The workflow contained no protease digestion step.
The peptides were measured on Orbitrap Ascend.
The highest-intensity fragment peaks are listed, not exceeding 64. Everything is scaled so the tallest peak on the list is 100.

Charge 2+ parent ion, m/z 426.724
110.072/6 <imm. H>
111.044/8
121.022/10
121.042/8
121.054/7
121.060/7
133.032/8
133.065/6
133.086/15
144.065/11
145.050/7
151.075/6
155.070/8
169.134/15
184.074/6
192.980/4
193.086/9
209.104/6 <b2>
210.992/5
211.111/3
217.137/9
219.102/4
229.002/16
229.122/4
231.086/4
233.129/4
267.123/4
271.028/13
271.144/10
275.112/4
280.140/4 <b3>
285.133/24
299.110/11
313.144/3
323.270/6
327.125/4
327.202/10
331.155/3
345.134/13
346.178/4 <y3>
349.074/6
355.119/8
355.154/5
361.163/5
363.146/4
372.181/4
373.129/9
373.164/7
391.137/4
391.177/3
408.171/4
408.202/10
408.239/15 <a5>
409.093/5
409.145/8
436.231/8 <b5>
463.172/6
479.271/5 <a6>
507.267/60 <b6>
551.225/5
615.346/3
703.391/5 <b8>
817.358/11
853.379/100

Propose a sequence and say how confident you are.
HAAVGAPVM
Posterior probability: 0.98
Could also be: n/a

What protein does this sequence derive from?
Protein AHNAK2 (AHNAK2, Q8IVF2), residues 4885 to 4893.

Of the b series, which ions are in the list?
b2, b3, b5, b6 and b8.

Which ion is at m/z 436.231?
The annotation at m/z 436.231 is b5, which stands for the first 5 residues (HAAVG), charge 1+.